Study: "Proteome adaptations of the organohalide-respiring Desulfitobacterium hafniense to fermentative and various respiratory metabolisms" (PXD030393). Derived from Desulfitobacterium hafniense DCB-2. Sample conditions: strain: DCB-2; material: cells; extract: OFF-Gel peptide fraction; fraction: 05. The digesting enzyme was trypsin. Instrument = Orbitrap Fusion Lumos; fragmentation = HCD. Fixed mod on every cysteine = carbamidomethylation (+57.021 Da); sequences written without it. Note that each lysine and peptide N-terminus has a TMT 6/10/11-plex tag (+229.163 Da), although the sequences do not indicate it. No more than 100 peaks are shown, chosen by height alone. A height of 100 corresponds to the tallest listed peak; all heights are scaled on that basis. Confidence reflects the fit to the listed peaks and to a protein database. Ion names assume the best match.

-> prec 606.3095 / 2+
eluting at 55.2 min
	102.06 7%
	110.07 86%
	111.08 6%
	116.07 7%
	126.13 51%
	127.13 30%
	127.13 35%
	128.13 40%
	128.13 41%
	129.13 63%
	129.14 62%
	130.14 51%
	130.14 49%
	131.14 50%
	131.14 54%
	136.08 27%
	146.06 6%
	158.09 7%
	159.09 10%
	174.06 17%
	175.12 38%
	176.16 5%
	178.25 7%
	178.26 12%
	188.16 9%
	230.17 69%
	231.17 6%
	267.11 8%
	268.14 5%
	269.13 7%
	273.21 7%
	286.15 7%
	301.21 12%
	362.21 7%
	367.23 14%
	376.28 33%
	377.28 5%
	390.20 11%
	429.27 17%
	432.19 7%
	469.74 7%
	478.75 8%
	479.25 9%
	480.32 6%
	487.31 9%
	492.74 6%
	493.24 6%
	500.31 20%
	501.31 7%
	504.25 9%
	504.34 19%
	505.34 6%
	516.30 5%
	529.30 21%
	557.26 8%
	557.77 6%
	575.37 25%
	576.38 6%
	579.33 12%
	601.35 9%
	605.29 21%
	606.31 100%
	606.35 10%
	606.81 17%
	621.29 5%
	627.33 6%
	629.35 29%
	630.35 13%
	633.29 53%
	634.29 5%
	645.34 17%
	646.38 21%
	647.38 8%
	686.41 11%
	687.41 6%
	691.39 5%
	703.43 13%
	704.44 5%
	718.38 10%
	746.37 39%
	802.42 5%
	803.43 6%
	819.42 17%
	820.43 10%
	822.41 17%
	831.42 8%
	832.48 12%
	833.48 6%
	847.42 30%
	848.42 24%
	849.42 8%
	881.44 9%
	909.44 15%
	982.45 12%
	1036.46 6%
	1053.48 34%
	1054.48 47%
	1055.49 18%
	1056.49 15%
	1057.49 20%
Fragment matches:
y1	175.12
y4	579.33
y7	822.41
b1	390.20
b3	504.25
b4	633.29
b5	746.37
b6	909.44
y1-NH3	158.09
y2-NH3	286.15
a1	362.21
a4	605.29
a5	718.38
a6	881.44
precursor 2+	606.31
Imm-E	102.06
Imm-Y	136.08
whole tag	230.17
reporter	126.13
reporter	127.13
reporter	127.13
reporter	128.13
reporter	128.13
reporter	129.13
reporter	129.14
reporter	130.14
reporter	130.14
reporter	131.14
reporter	131.14
whole tag isotope	231.17
precursor 2+ isotope	606.81
b4 isotope	634.29
Peptide candidates: {"CGGELYQR": "very high, 99%"}
Chemical formula: C48[13C]4H83N14[15N]O16S | Calculated monoisotopic mass: 1210.5967 Da | Explained intensity: 53% | Bond coverage: 6 of 7 | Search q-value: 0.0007 | Protein: Adenylate kinase (adk, B8G1Y7) | Stretches of unproven order: none